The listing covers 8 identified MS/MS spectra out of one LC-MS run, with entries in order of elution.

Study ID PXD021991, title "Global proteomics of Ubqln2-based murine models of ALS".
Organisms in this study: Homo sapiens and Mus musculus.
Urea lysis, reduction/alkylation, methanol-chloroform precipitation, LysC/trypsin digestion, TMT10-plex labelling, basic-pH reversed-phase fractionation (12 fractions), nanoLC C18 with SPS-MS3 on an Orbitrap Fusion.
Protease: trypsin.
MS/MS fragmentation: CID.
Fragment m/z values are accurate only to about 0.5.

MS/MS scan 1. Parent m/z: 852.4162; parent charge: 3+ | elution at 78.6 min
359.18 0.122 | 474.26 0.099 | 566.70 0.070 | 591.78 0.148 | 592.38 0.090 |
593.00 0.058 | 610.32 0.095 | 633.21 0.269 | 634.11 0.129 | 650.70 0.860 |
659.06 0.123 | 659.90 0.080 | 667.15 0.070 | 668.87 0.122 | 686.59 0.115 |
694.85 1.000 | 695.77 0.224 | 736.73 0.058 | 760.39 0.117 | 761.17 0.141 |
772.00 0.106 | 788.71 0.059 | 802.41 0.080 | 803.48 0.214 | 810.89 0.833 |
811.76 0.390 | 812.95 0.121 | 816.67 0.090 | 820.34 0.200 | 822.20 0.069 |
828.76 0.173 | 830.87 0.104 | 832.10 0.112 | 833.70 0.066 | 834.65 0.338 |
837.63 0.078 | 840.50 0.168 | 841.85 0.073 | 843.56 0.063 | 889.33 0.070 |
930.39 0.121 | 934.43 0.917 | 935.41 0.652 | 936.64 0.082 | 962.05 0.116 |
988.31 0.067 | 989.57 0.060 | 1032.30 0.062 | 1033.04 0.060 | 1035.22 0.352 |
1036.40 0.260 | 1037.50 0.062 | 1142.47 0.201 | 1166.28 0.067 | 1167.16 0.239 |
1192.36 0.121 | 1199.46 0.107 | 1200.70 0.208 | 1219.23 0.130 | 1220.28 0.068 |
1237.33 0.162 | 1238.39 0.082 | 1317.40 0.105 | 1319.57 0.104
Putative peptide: [+229.1629]-SSTQPAENSSVAMTPTYVDSPR isolated at M+1
Match probability: 99%
Elemental formula: C104[13C]4H173N28[15N]O40S
Bond coverage: 10 of 21
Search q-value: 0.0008
Organism: Mus musculus
Identified fragments: 359.18: y3 | 474.26: y4 | 934.43: y8 | 1035.22: y9 | 1166.28: y10 | 1237.33: y11 | 668.87: y12++ | 633.21: b4 | 930.39: b7 | 1317.40: b11 | 694.85: b12++ | 760.39: b13++ | 810.89: b14++ | 1142.47: b20++ | 820.34: y7-NH3 | 634.11: b4 iso1 | 935.41: y8 iso1 | 1036.40: y9 iso1 | 1238.39: y11 iso1

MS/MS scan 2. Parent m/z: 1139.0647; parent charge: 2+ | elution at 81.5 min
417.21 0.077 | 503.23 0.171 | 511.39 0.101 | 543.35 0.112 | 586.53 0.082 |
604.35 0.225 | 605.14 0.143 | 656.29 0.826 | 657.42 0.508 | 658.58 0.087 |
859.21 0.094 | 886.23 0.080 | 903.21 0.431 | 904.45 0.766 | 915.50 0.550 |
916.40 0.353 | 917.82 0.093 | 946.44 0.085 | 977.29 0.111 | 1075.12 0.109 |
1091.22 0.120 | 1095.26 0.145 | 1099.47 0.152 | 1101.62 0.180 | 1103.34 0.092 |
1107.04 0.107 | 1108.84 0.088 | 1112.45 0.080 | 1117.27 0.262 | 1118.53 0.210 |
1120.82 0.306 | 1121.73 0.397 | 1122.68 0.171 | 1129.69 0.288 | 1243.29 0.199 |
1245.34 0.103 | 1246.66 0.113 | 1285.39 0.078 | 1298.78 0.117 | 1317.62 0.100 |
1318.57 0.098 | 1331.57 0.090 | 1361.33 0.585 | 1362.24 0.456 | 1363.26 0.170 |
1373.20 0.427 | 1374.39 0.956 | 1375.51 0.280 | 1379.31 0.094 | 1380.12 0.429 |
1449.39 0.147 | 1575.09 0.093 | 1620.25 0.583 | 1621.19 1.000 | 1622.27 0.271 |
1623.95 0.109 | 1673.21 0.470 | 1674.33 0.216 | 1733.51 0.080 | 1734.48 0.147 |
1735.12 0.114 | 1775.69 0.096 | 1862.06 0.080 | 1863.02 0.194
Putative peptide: [+229.1629]-SVSTPSDAGSQDSGDLGPLTR isolated at M+1
Match probability: 90%
Elemental formula: C90[13C]4H155N26[15N]O38
Bond coverage: 9 of 20
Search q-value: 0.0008
Organism: Mus musculus
Identified fragments: 543.35: y5 | 656.29: y6 | 915.50: y9 | 1245.34: y12 | 503.23: b3 | 604.35: b4 | 903.21: b7 | 1118.53: b10 | 1246.66: b11 | 1361.33: b12 | 1733.51: b16 | 1285.39: y13-NH3 | 946.44: a8 | 1129.69: parent-H2O++ | 916.40: y9 iso1 | 1362.24: b12 iso1

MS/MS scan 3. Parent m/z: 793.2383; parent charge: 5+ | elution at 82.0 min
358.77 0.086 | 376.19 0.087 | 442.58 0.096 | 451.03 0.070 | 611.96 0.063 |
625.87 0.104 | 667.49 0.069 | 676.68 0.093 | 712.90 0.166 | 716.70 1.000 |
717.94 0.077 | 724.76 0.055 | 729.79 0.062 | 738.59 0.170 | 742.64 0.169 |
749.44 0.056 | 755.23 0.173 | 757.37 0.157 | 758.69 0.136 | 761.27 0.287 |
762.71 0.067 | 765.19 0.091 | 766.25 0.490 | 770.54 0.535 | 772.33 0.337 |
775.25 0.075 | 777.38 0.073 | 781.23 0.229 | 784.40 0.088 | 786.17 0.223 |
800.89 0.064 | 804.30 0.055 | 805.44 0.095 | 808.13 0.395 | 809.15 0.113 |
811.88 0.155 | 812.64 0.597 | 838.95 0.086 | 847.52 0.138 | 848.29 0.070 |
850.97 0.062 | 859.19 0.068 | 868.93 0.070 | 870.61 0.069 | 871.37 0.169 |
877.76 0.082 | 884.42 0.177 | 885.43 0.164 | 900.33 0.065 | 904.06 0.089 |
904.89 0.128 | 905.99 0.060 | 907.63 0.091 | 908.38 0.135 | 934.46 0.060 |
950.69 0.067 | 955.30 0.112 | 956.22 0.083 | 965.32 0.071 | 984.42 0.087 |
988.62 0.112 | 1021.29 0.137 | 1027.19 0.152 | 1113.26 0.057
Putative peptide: [+229.1629]-TTPAENGVNHTASLAPK[+229.1629]PPSQAPHSQPAPGSVK[+229.1629] isolated at M+1
Match probability: 99%
Elemental formula: C165[13C]12H285N46[15N]3O53
Bond coverage: 9 of 32
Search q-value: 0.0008
Identified fragments: 376.19: y1 | 358.77: y5++ | 884.42: y7 | 859.19: y15++ | 907.63: y16++ | 900.33: b7 | 625.87: b10++ | 676.68: b11++ | 811.88: b14++ | 770.54: y6-NH3 | 716.70: y5 or b17+++

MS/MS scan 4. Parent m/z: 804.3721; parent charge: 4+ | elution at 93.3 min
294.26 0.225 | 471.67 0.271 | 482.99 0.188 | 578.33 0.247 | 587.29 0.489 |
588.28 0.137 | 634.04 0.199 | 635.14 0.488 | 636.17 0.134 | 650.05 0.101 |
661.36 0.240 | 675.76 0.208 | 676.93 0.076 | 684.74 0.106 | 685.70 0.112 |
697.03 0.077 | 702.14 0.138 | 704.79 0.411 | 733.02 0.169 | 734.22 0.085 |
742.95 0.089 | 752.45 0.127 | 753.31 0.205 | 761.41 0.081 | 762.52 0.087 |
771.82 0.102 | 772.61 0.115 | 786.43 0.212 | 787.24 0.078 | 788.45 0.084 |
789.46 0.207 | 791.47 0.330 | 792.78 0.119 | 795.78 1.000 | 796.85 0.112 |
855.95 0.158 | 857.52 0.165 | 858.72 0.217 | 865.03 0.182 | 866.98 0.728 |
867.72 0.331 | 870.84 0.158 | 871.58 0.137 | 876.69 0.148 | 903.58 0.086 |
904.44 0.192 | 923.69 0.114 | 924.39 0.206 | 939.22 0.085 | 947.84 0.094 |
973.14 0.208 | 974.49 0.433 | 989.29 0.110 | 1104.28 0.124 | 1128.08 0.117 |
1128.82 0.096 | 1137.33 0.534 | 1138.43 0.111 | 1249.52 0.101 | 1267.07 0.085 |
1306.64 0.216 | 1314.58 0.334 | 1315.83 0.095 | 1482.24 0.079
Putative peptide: [+229.1629]-NDQDTWDYTNPNLSGQGDPGSNPNK[+229.1629], carrying a sodium ion in place of a proton (+21.982 Da) at an undetermined site
Match probability: 90%
Identified fragments: 788.45: y5 | 661.36: y11++ | 704.79: y12++ | 761.41: y13++ | 866.98: y15++ | 974.49: y17++ | 702.14: b4 | 989.29: b6 | 947.84: b14++ | 1137.33: b18++ | 786.43: b5-NH3 | 1249.52: b8-H2O | 1128.08: b18-H2O++ | 294.26: y3++ or b3++ | 587.29: y3 or b3 | 924.39: y16++ or y7-H2O | 1314.58: y22++ or b22++ | 787.24: b5-NH3 iso1

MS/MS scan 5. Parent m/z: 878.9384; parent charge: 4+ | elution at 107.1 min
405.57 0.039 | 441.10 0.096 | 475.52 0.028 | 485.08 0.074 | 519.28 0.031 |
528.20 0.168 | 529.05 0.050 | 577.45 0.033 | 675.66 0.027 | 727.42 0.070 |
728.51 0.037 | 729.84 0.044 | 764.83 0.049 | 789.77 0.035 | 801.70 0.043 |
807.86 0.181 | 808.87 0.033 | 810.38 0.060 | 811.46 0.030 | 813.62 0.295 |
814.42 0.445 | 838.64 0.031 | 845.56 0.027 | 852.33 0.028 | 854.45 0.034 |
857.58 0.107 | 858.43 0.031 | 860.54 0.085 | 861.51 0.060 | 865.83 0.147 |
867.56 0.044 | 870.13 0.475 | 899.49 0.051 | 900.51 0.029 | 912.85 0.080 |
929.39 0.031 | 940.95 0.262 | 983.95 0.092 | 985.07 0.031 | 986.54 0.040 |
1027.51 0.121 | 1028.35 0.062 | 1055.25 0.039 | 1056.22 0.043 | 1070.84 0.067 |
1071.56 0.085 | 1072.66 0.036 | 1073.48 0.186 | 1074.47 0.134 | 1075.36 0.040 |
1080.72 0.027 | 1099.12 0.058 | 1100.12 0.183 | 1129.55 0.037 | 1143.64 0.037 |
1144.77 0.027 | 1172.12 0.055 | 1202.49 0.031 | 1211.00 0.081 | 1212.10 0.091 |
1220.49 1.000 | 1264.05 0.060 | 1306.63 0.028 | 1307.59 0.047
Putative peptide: [+229.1629]-VLDGLTASSPGSGSSSGSNSGGAGSGSVHPGGTAGLPR isolated at M+1
Match probability: 85%
Next best: [+229.1629]-VLDGLTASSPGSGSSSGSN[+0.9840]SGGAGSGSVHPGGTAGLPR (5%)
Elemental formula: C140[13C]4H236N45[15N]O56
Bond coverage: 7 of 37
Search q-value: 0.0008
Organism: Mus musculus
Identified fragments (best match): 940.95: y22++ | 983.95: y23++ | 1027.51: y24++ | 1220.49: y29++ | 727.42: b5 | 899.49: b7 | 986.54: b8 | 1073.48: b9 | 1211.00: y29-H2O++ | 865.83: y31-H2O+++ | 900.51: b7 iso1 | 1074.47: b9 iso1

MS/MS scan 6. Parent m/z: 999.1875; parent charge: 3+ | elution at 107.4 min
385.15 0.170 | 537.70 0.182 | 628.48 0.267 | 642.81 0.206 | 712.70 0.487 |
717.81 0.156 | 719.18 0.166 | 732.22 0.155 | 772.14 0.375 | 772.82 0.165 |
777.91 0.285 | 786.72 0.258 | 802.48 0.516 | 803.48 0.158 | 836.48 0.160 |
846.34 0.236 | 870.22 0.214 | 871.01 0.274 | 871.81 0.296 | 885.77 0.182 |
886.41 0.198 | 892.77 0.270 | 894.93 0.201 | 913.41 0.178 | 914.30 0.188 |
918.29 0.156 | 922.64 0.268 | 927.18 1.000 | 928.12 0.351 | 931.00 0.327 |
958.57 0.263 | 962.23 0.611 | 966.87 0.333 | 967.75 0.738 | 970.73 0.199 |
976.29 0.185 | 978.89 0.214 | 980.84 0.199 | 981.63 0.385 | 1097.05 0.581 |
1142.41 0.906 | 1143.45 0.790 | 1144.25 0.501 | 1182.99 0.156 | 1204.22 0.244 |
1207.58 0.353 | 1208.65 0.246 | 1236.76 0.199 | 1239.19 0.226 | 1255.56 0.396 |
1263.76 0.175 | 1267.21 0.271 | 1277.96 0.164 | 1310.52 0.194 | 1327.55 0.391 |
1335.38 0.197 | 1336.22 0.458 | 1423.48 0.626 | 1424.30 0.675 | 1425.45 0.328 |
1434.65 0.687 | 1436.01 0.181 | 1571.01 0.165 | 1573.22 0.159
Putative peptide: [+229.1629]-ENTSGSSSLDQVHPALPNEPTVEK[+229.1629] isolated at M+1
Match probability: 90%
Elemental formula: C122[13C]8H210N32[15N]2O46
Bond coverage: 7 of 23
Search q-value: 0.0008
Organism: Mus musculus
Identified fragments: 802.48: y5 | 1142.41: y8 | 1255.56: y9 | 628.48: y9++ | 1423.48: y11 | 712.70: y11++ | 894.93: y14++ | 1207.58: b10 | 1335.38: b11 | 1434.65: b12 | 717.81: b12++ | 786.72: b13++ | 870.22: b15++ | 927.18: b16++ | 1097.05: b19++ | 913.41: y6-H2O | 1236.76: b22-H2O++ | 803.48: y5 iso1 | 1143.45: y8 iso1 | 1208.65: b10 iso1 | 1424.30: y11 iso1

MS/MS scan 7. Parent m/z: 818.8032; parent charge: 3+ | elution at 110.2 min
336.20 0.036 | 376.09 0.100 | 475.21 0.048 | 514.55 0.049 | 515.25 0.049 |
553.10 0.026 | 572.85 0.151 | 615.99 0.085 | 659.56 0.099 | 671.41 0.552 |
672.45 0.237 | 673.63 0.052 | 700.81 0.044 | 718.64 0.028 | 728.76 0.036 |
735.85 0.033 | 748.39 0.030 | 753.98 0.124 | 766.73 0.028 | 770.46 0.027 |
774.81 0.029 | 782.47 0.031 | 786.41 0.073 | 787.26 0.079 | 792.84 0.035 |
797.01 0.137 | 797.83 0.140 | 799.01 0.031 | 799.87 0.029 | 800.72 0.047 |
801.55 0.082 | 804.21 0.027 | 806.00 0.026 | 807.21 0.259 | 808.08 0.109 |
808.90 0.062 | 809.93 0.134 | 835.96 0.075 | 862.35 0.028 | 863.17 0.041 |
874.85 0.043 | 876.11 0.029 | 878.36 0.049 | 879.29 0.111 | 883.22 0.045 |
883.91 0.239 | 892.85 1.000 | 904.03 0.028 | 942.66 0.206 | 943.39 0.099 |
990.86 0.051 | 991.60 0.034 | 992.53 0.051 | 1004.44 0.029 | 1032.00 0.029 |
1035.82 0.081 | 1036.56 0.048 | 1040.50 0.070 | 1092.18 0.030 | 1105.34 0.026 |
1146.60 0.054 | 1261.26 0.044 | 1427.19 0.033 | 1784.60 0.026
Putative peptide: SALLSVQYSSTSSDK[+229.1629]PVVK[+229.1629]
Match probability: 99%
Elemental formula: C103[13C]8H186N24[15N]2O35
Bond coverage: 12 of 18
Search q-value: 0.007
Organism: Mus musculus
Identified fragments: 376.09: y1 | 671.41: y4 | 336.20: y4++ | 572.85: y6++ | 615.99: y7++ | 659.56: y8++ | 797.01: y11++ | 878.36: y12++ | 942.66: y13++ | 1035.82: y15++ | 1092.18: y16++ | 862.35: b8 | 1036.56: b10 | 892.85: b15++ | 990.86: b17++ | 883.91: b15-NH3++ or b15-H2O++ | 672.45: y4 iso1

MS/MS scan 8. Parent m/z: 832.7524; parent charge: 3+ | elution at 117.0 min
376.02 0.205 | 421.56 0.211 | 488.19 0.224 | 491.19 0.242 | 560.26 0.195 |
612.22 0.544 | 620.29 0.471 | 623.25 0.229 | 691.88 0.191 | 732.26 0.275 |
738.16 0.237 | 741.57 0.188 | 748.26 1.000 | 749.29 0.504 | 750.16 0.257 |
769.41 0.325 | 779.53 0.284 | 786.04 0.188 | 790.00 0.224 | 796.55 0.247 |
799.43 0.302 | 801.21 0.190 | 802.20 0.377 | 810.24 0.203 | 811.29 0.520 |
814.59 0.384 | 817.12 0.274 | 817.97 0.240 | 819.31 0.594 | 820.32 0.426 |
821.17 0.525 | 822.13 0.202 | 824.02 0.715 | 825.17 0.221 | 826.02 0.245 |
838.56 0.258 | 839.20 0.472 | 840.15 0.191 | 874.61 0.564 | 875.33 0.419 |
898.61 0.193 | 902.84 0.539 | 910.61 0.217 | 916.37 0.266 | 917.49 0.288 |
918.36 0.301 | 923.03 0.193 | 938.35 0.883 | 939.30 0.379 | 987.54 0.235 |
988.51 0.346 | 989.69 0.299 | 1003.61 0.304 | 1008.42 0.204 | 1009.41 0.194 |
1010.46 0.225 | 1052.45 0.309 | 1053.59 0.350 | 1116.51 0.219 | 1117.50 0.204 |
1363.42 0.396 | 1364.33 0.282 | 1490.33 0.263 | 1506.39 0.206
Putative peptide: [+229.1629]-QNALLFAEEEDGEAGAEDK[+229.1629] isolated at M+2
Match probability: 98%
Elemental formula: C101[13C]8H170N24[15N]2O40
Bond coverage: 11 of 18
Identified fragments: 376.02: y1 | 491.19: y2 | 620.29: y3 | 748.26: y5 | 819.31: y6 | 790.00: y13++ | 769.41: b5 | 916.37: b6 | 987.54: b7 | 1116.51: b8 | 623.25: b9++ | 838.56: b13++ | 902.84: b15++ | 938.35: b16++ | 826.02: parent-H2O+++ | 749.29: y5 iso1